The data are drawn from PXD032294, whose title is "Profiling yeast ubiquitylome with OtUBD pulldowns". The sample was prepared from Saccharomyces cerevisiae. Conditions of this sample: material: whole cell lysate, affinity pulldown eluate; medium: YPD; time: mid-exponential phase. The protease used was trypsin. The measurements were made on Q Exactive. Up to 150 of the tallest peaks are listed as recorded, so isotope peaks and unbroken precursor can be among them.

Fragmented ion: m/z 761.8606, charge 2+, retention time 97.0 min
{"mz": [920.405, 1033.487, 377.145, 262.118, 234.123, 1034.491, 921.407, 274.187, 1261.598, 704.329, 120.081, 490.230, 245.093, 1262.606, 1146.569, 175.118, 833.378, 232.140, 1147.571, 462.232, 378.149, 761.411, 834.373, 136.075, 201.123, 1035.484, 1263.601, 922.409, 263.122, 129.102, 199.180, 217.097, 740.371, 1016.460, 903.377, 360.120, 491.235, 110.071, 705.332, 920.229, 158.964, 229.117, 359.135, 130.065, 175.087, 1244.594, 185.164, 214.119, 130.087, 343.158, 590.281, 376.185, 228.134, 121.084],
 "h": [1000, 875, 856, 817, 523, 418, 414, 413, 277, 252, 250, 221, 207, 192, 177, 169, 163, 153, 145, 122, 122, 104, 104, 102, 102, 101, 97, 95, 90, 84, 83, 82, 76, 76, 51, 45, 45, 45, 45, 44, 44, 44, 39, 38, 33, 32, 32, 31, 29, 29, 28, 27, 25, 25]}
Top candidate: NFDIISENSNDVR [0.99]
PTMs: none
Calculated monoisotopic mass: 1521.7059 Da
Share of listed intensity explained: 87%
Backbone bonds with an ion: 8 of 12
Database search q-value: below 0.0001
Species: Saccharomyces cerevisiae
Measured neutral mass: 1521.707 Da
Residues whose order the peaks leave open: N1-F2, N8-D11
Peak identities: y8 at 920.405, y9 at 1033.487, b3 at 377.145, b2 at 262.118, a2 at 234.123, y9 isotope at 1034.491, y8 isotope at 921.407, y2 at 274.187, y11 at 1261.598, y6 at 704.329, imm F at 120.081, b4 at 490.230, b2-NH3 at 245.093, y11 isotope at 1262.606, y10 at 1146.569, y1 at 175.118, y7 at 833.378, y10 isotope at 1147.571, a4 at 462.232, b3 isotope at 378.149, internal IS at 201.123, y11 2nd isotope at 1263.601, y8 2nd isotope at 922.409, b2 isotope at 263.122, y9-NH3 at 1016.460, y8-NH3 at 903.377, b3-NH3 at 360.120, b4 isotope at 491.235, y6 isotope at 705.332, internal DI at 229.117, b3-H2O at 359.135, internal FDI at 376.185, imm F isotope at 121.084